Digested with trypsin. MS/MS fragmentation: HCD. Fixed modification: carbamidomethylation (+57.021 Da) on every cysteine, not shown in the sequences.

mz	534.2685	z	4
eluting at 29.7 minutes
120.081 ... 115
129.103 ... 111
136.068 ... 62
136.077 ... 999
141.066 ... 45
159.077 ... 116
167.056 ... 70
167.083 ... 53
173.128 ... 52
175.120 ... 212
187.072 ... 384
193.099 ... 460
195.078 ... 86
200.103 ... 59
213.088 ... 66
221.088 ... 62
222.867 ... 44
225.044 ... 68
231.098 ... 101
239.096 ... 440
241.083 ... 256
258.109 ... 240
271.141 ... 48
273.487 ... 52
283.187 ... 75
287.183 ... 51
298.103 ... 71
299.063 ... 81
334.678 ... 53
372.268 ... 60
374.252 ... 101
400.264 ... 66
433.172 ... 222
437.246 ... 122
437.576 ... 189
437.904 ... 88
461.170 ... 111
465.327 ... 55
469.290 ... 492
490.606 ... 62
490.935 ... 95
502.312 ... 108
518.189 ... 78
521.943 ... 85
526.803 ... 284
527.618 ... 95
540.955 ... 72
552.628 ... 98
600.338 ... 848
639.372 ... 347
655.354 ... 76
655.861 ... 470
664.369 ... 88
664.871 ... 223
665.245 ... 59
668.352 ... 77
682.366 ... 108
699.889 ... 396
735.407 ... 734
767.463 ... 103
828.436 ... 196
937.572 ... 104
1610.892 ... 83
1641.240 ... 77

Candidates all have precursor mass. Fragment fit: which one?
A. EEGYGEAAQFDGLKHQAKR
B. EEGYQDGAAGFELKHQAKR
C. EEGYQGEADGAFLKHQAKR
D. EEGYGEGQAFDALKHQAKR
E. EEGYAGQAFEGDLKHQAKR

Choice A, EEGYGEAAQFDGLKHQAKR.

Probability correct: 99%
Matched peaks:
175.120: y1
374.252: y3
502.312: y4
639.372: y5
767.463: y6
937.572: y8
469.290: y8++
526.803: y9++
600.338: y10++
664.369: y11++
699.889: y12++
735.407: y13++
490.606: y13+++
828.436: y15++
552.628: y15+++
665.245: b6
655.861: y11-NH3++
241.083: b2-H2O
298.103: b3-H2O
461.170: b4-H2O
518.189: b5-H2O
231.098: a2
159.077: EG-CO internal
187.072: EG internal
200.103: AQ internal
258.109: GEA internal
271.141: AAQ internal
120.081: immonium F
136.077: immonium Y